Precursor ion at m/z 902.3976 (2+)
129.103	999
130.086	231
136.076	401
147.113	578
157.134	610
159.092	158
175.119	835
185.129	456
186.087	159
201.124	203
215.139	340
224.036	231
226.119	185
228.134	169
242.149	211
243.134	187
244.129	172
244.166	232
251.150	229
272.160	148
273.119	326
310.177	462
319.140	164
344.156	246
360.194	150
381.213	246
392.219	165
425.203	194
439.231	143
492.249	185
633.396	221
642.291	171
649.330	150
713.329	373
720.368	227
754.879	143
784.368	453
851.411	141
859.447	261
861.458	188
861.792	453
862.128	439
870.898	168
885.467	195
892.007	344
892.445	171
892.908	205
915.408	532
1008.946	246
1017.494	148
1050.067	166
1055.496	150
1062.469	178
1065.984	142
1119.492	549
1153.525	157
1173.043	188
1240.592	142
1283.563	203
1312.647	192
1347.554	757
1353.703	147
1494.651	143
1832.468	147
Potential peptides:
  ALSGQC(nem)GFMAANM(ox)YAK (confident, 99%)
Molecular formula: C77H118N20O24S3; Precursor mass error: +0.9 ppm; Explained intensity: 48%; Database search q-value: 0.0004; Protein: Coatomer subunit beta (betaCOP, P45437); Species: Drosophila melanogaster
Peaks accounted for:
129.103  y1-H2O
130.086  y1-NH3
136.076  Imm-Y
147.113  y1
157.134  a2
185.129  b2
201.124  y2-NH3
244.166  a3
272.160  b3
273.119  int(SGQ)
381.213  y3
439.231  b5-H2O
642.291  y5
649.330  y6-CH4SO
713.329  y6
720.368  y7-CH4SO
784.368  y7
851.411  y8-CH4SO
915.408  y8
1055.496  y10-CH4SO
1062.469  y9
1119.492  y10
1283.563  y11-CH4SO
1347.554  y11

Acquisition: The origin of the sample is Drosophila melanogaster. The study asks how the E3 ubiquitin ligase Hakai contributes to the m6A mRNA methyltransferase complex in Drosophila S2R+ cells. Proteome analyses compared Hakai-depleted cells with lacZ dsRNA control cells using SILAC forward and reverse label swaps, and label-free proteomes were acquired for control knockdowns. S2R+ cells depleted by dsRNA over 6 days, MG132 for 6 h before RIPA lysis; SILAC heavy/light lysates mixed 1:1, in-gel trypsin digestion, C18 StageTips; LC-MS/MS on Q Exactive Plus, MaxQuant quantification. Sample conditions: strain: S2R+; material: cells; genotype: control knockdown (lacZ dsRNA). Digestion: trypsin. Note that the data were acquired on Q Exactive Plus with HCD fragmentation.